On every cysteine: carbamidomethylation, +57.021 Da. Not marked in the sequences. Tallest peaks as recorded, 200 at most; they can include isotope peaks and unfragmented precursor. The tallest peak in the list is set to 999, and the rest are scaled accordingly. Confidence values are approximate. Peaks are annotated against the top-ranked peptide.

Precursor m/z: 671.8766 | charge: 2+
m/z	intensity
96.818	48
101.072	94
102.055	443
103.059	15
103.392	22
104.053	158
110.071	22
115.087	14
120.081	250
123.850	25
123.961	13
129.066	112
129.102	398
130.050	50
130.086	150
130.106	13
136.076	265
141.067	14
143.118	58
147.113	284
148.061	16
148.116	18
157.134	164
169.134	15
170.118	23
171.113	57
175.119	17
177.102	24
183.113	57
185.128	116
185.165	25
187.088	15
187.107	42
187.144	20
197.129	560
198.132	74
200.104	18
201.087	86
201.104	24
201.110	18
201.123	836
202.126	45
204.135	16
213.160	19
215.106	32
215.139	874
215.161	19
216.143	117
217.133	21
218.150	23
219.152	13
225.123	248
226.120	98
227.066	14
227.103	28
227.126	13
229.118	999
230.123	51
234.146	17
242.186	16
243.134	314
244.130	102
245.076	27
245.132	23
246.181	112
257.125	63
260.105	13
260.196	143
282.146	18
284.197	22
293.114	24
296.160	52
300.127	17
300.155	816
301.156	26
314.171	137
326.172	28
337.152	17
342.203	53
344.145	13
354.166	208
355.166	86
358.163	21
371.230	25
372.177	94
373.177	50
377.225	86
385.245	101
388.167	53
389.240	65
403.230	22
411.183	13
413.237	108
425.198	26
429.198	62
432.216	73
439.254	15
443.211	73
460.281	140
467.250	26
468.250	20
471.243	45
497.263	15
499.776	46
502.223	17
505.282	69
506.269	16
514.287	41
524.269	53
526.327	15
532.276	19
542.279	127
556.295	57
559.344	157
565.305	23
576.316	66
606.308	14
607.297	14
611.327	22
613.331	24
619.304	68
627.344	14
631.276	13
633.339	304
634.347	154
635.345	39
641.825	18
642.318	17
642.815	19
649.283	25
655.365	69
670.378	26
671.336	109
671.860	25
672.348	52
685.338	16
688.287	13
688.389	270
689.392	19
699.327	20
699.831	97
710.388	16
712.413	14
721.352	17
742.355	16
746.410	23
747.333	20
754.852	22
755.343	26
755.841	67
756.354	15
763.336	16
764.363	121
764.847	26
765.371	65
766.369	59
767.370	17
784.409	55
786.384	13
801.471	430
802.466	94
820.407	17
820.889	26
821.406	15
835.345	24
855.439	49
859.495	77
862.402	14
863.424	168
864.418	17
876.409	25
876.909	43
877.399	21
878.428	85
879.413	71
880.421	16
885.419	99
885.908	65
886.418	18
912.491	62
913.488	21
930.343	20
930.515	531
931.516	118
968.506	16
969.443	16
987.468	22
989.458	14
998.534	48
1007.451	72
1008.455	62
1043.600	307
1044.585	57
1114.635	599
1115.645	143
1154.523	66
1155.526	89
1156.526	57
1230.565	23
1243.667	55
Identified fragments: 147.113 [y1] | 260.196 [y2] | 389.240 [y3] | 460.281 [y4] | 559.344 [y5] | 688.389 [y6] | 801.471 [y7] | 930.515 [y8] | 1043.600 [y9] | 1114.635 [y10] | 1243.667 [y11] | 229.118 [b2] | 300.155 [b3] | 413.237 [b4] | 542.279 [b5] | 655.365 [b6] | 784.409 [b7] | 129.102 [y1-H2O] | 130.086 [y1-NH3] | 371.230 [y3-H2O] | 282.146 [b3-H2O] | 524.269 [b5-H2O] | 201.123 [a2] | 385.245 [a4] | 514.287 [a5] | 143.118 [int(VA-CO)] | 157.134 [int(AL-CO)] | 171.113 [int(VA)] | 185.128 [int(AL)] | 201.087 [int(EA)] | 215.139 [int(LE-CO)] | 225.123 [int(LE-H2O)] | 243.134 [int(LE)] | 296.160 [int(EAL-H2O)] | 314.171 [int(EAL)] | 342.203 [int(IEV)] | 354.166 [int(EIE-H2O)] | 372.177 [int(EIE)] | 429.198 [int(EVAE)] | 443.211 [int(EALE)] | 471.243 [int(EIEV)] | 102.055 [imm E] | 103.059 [imm E 13C] | 130.106 [y1-H2O 13C] | 148.116 [y1 13C] | 202.126 [a2 13C] | 216.143 [int(LE-CO) 13C] | 230.123 [b2 13C] | 301.156 [b3 13C] | 355.166 [int(EIE-H2O) 13C] | 373.177 [int(EIE) 13C] | 689.392 [y6 13C] | 931.516 [y8 13C] | 1115.645 [y10 13C]
Potential peptides:
- VEALEIEVAELK - 0.99
Chemical formula: C60H103N13O21
Theoretical neutral mass: 1341.7391 Da
Intensity explained: 61%
Protein match: UPF0502 protein YceH (yceH, Q8X8M9)
Protein positions: 192-203
Residues the ladder does not order: none
Likely also present: KIEFVEIYEPFSEGQAK, charge 3, m/z 672.01; its peaks: 218.150 [y2] | 242.186 [b2] | 403.230 [y4] | 532.276 [y5] | 619.304 [y6] | 746.410 [b6] | 766.369 [y7] | 859.495 [b7] | 863.424 [y8] | 1155.526 [y10]

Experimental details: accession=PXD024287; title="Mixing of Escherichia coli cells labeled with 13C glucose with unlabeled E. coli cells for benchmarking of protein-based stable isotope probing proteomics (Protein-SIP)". Sampled organism(s): Escherichia coli. SDT lysis at 95 °C, FASP tryptic digestion; 400 ng peptides on a C18 precolumn and 50 cm PepMap C18 EASY-Spray column, 140 min gradient, Q Exactive Plus, MS1 resolution 70,000. Sample conditions: strain: K-12; material: cell pellet; medium: M9 minimal medium with glucose. Proteins were subjected to digestion with trypsin. Acquisition: HCD on Q Exactive Plus.